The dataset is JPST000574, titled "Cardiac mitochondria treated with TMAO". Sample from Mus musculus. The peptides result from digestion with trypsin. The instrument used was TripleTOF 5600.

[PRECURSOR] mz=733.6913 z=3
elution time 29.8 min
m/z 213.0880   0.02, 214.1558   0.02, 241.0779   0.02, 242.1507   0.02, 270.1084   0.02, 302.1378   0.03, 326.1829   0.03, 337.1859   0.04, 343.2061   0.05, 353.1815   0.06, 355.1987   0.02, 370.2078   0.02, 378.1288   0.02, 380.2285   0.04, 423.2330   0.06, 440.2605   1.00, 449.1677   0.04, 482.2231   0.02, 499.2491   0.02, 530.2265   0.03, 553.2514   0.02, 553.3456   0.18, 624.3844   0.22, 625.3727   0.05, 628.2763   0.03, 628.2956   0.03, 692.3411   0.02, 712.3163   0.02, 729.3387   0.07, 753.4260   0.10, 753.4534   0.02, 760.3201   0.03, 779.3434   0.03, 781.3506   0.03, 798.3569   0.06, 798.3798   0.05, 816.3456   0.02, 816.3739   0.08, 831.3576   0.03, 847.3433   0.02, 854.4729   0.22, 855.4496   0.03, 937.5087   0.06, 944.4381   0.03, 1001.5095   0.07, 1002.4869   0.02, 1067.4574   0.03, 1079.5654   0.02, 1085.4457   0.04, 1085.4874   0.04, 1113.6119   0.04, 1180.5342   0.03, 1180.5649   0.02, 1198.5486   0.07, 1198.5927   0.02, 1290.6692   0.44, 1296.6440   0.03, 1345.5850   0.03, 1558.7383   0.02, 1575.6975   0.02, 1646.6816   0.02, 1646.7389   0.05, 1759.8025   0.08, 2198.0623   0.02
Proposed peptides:
#1 QLQEETSPDGIM[Oxidation]TEALPPAR, confident
PTMs: oxidation on M12; Theoretical neutral mass: 2198.0525 Da; Precursor mass error: -0.2 ppm; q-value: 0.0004; Organism: Mus musculus; Neutral mass: 2198.052 Da
Ions assigned: 343.21 (y3) | 440.26 (y4) | 553.35 (y5) | 624.38 (y6) | 753.43 (y7) | 854.47 (y8) | 1001.51 (y9) | 692.34 (y13++) | 242.15 (b2) | 370.21 (b3) | 499.25 (b4) | 628.30 (b5) | 729.34 (b6) | 816.37 (b7) | 1085.49 (b10) | 1198.55 (b11) | 1345.59 (b12) | 1575.70 (b14) | 1646.74 (b15) | 1759.80 (b16) | 326.18 (y3-NH3) | 423.23 (y4-NH3) | 937.51 (y9-CH4SO) | 353.18 (b3-NH3) | 482.22 (b4-NH3) | 712.32 (b6-NH3) | 798.36 (b7-H2O) | 1067.46 (b10-H2O) | 1180.53 (b11-H2O) | 214.16 (a2) | 213.09 (int PD) | 270.11 (int PDG) | 449.17 (int M[Oxidation]TEA) | 530.23 (int PDGIM[Oxidation])